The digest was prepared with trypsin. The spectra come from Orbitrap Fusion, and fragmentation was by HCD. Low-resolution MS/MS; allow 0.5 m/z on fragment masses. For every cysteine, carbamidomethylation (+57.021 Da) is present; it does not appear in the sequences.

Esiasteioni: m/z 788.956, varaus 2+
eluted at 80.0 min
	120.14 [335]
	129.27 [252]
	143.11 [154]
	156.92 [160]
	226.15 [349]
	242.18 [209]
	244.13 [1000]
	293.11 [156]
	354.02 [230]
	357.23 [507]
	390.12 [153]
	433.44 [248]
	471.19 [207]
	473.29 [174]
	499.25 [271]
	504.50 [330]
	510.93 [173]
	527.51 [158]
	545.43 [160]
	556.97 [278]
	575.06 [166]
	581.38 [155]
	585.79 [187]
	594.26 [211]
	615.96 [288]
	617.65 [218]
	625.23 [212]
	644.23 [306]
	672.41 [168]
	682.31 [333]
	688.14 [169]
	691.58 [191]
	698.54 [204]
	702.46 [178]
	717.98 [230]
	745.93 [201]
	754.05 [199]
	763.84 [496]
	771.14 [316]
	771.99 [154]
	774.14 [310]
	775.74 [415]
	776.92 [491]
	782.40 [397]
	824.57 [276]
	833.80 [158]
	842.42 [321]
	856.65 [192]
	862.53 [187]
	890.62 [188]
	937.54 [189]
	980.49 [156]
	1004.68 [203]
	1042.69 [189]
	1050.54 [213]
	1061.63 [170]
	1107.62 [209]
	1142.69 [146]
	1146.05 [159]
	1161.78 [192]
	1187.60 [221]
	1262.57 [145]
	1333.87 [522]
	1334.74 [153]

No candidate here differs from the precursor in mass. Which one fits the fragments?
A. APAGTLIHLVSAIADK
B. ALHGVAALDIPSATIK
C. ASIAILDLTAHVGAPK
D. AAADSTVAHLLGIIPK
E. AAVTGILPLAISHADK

Choose D, AAADSTVAHLLGIIPK.

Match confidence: 0.99
Annotation: b2 (143.11); y2-H2O (226.15); y2 (244.13); y3 (357.23); b6-H2O (499.25); y5 (527.51); y11(2+) (581.38); y13(2+) (682.31); y14(2+) (717.98); b9 (824.57); y8 (890.62); b10 (937.54); b11 (1050.54); b12 (1107.62); y11 (1161.78); b14 (1333.87); b14 isotope (1334.74)